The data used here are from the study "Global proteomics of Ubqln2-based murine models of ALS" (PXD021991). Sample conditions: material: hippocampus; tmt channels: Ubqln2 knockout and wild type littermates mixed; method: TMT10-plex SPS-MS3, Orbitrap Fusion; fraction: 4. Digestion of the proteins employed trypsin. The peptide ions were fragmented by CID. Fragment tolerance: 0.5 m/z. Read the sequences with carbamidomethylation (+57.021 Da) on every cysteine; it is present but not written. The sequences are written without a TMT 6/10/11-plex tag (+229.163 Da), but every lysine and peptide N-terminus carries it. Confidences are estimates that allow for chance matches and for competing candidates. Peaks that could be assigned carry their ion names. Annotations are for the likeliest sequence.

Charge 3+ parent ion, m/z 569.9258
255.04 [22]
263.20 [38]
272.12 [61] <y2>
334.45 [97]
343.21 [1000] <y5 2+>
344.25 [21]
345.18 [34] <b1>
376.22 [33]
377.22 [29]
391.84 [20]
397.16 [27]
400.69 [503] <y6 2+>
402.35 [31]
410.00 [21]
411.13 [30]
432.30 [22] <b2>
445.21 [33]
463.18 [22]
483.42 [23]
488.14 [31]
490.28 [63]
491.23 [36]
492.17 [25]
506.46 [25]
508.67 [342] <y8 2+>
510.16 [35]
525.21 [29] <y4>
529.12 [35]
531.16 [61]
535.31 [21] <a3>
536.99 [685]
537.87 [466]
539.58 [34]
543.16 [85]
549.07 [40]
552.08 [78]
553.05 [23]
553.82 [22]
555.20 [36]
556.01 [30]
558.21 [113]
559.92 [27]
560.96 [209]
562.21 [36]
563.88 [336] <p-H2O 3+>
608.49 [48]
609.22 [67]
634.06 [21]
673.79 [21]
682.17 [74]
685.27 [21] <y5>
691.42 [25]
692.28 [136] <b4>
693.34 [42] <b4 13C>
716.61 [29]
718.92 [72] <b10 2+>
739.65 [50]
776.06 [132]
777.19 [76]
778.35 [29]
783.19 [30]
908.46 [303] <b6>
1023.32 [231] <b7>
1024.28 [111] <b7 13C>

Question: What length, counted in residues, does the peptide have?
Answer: Length: 12 residues.

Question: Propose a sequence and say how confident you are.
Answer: DSMETDDCPRPR 0.99